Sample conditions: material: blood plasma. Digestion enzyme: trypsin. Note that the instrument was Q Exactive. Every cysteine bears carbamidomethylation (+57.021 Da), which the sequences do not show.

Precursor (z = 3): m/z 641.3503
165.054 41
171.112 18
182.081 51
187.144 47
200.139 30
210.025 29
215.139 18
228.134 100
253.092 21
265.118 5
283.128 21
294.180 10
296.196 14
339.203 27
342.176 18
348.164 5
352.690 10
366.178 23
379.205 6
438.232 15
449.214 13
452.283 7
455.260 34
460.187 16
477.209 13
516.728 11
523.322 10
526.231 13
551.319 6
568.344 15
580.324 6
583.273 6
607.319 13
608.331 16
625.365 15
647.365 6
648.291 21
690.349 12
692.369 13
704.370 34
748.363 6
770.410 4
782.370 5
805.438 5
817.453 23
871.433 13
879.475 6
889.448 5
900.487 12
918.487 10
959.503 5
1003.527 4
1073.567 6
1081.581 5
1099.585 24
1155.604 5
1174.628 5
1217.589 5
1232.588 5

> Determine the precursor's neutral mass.
The neutral mass is 1921.029 Da, from (m/z − 1.00728) × 3.

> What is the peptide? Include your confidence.
INLNLGPTPIQIHDLTY (0.99)

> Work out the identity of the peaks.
{"182.081": "y1", "200.139": "a2", "228.134": "b2", "265.118": "y2-H2O", "283.128": "y2", "339.203": "int PIQ", "342.176": "int NLN", "366.178": "int IHD", "379.205": "int QIH", "438.232": "b4-NH3", "452.283": "int PIQI", "455.260": "b4", "551.319": "b5-NH3", "568.344": "b5", "625.365": "b6", "648.291": "y5", "704.370": "int PIQIHD", "871.433": "y7-H2O", "1099.585": "y9"}

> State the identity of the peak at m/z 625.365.
For m/z 625.365, the assignment is b6: the first 6 residues (INLNLG), charge 1+.

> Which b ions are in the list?
b2, b4, b5 and b6.